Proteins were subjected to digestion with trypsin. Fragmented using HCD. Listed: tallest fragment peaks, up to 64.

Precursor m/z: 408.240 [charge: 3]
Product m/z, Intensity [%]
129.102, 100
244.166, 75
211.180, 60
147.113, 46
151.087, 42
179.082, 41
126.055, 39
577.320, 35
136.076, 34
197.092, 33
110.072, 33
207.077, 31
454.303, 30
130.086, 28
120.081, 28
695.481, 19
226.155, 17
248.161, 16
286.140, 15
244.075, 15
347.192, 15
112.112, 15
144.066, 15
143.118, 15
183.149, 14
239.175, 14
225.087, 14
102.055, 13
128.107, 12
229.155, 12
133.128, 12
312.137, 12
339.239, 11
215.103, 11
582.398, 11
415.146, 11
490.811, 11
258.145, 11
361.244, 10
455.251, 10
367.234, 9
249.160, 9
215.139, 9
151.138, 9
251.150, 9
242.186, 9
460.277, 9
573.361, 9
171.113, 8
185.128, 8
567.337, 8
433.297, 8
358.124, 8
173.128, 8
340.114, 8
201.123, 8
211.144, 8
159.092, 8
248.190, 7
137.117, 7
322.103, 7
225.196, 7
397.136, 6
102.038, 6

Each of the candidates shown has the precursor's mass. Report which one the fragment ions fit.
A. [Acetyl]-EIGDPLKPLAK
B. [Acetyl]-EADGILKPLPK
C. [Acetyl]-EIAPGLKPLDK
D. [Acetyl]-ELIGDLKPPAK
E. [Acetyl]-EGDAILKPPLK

Which one? B, [Acetyl]-EADGILKPLPK. Counting the matched b and y ions gives 1 for A, 9 for B, 1 for C, 2 for D and 5 for E.

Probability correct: 99%
Interpreted peaks:
imm(E)	102.055
y1-H2O	129.102
y1-NH3	130.086
a1	144.066
y1	147.113
a2	215.103
b2-H2O	225.087
y2-H2O	226.155
y2	244.166
int(DGI)	286.140
y3-H2O	339.239
b3-H2O	340.114
b3	358.124
b4-H2O	397.136
b4	415.146
y8 2+	433.297
y4	454.303
y9 2+	490.811
y5	582.398
y6	695.481